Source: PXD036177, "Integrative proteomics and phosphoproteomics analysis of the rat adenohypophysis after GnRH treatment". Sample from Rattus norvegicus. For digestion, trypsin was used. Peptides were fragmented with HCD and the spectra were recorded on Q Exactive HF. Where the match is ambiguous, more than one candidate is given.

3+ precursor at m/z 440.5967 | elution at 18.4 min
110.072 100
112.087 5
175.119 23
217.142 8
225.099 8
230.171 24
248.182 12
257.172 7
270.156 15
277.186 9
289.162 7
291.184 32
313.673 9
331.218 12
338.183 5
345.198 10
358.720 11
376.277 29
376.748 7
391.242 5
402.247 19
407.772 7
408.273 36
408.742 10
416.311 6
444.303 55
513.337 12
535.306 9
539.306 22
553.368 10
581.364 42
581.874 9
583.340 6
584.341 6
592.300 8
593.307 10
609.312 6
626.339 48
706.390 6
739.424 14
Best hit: [TMT6plex]-TLHLSHLNR
Assignment confidence: 99%
PTMs: a TMT 6/10/11-plex tag on the N-terminus
Precursor mass error: +0.8 ppm
Bonds covered: 8 of 8
Organism: Rattus norvegicus
Annotated peaks: Imm-H = 110.07 | Imm-R-NH3 = 112.09 | y1 = 175.12 | int SH = 225.10 | intact tag = 230.17 | y4^2 = 270.16 | y2 = 289.16 | b3^2 = 291.18 | y5^2 = 313.67 | b1 = 331.22 | int HLS = 338.18 | b5^2 = 391.24 | y3 = 402.25 | a2 = 416.31 | b2 = 444.30 | y4 = 539.31 | a3 = 553.37 | b3 = 581.36 | y5-NH3 = 609.31 | y5 = 626.34 | y6 = 739.42